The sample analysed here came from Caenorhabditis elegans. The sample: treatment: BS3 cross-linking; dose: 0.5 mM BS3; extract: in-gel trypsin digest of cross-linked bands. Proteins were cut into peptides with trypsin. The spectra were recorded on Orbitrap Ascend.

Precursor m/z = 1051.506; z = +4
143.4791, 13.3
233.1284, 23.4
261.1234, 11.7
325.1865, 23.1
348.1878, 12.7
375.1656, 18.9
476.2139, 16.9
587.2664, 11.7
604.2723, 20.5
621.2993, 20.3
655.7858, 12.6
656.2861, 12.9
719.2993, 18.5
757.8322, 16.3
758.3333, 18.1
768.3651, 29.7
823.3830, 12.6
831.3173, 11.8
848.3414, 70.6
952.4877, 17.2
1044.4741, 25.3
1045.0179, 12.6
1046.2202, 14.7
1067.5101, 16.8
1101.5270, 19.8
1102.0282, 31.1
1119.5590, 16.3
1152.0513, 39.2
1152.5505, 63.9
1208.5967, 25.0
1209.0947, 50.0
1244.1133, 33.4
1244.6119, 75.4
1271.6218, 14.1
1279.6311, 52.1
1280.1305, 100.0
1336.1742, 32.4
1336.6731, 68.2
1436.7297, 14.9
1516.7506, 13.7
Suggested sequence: (+26.02)-SFNTQDEPVQC(+57.02)SLIAALTDIQIEHGDQVDALFSWNSK
Confidence in the match: fairly confident
Intensity explained: 81% | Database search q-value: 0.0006 | Source protein: Condensin complex subunit capg-1 (capg-1, G5EFJ4) | Observed mass: 4201.995 Da
Peak annotations: {"233.1284": "a2", "261.1234": "b2", "325.1865": "int. PVQ", "348.1878": "y3", "375.1656": "b3", "476.2139": "b4", "604.2723": "b5", "621.2993": "y5", "719.2993": "b6", "768.3651": "y6", "831.3173": "b7-17", "848.3414": "b7", "952.4877": "y8", "1067.5101": "y9", "1101.5270": "y19^2", "1102.0282": "y19^2 13C", "1152.0513": "y20^2", "1152.5505": "y20^2 13C", "1208.5967": "y21^2", "1209.0947": "y21^2 13C", "1244.1133": "y22^2", "1244.6119": "y22^2 13C", "1279.6311": "y23^2", "1280.1305": "y23^2 13C", "1336.1742": "y24^2", "1336.6731": "y24^2 13C"}